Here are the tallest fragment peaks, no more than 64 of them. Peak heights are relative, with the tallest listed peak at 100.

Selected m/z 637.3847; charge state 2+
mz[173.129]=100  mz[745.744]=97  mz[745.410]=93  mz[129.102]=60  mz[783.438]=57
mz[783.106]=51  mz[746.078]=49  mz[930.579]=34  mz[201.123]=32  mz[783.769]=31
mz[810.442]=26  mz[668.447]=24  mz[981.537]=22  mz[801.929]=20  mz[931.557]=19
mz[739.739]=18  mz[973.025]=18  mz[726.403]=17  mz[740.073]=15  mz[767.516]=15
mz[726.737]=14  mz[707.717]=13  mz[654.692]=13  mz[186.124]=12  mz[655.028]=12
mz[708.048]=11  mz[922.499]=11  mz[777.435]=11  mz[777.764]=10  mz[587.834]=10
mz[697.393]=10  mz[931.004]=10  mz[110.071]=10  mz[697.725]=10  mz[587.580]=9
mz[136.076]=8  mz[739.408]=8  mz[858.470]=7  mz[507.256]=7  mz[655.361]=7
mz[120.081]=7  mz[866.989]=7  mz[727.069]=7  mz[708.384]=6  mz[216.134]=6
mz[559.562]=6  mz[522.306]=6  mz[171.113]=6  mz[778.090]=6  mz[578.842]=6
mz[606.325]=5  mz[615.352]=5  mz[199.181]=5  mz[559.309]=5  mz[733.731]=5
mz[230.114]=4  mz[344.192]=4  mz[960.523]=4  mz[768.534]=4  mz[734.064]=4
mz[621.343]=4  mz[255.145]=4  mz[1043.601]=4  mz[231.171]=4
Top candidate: TGGKYVPRAILV - 0.90
PTMs: none
Formula: C59H100N16O15
Matched intensity: 10%
Bonds covered: 5 of 11
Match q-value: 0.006
Protein: Tubulin beta chain (TUBB, P07437)
Location: 55-66
Species: Homo sapiens
Measured neutral mass: 1272.755 Da
Order not shown by the fragments: T1-K4, P7-I10
Fragment annotation: 136.076 immonium Y, 231.171 y2, 344.192 b4, 507.256 b5, 522.306 b10++, 578.842 b11++, 606.325 b6, 668.447 y6, 767.516 y7, 930.579 y8, 1043.601 b10

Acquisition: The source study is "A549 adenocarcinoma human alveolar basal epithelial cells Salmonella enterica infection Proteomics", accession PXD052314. Organisms in this study: Escherichia coli and Homo sapiens. Conditions of this sample: strain: A549; material: cells. Which protease was used? None; the peptides were measured undigested. Spectra were acquired by HCD fragmentation; the instrument was Orbitrap Exploris 480.